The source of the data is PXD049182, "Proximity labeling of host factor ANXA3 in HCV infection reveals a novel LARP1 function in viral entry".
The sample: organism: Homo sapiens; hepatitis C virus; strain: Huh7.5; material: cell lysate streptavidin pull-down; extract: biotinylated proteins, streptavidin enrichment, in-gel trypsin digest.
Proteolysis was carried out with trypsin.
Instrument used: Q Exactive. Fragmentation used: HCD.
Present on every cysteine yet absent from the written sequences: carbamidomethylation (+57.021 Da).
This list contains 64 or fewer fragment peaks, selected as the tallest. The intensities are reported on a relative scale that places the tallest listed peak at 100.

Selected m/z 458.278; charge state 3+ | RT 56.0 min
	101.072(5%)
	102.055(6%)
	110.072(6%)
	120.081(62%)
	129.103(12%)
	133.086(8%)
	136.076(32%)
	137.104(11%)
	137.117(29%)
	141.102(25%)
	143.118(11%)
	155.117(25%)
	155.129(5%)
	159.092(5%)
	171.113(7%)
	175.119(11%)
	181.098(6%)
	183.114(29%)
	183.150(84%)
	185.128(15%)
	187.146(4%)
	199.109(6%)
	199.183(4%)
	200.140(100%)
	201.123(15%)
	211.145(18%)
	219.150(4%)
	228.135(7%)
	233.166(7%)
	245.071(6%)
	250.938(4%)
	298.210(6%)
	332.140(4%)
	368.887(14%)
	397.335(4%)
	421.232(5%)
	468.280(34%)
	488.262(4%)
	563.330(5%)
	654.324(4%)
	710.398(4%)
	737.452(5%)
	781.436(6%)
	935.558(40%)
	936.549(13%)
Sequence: NIPIPTLK(+8.01)DFAK(+8.01)
Match probability: 0.55
Precursor neutral mass: 1371.812 Da
Identified fragments: 155.129 y1, 488.262 y4, 737.452 y6, 935.558 y8, 468.280 y8++, 228.135 b2, 137.117 y1-H2O, 200.140 a2, 563.330 internal PTLK(+8.01)D, 710.398 internal PTLK(+8.01)DF, 120.081 imm. F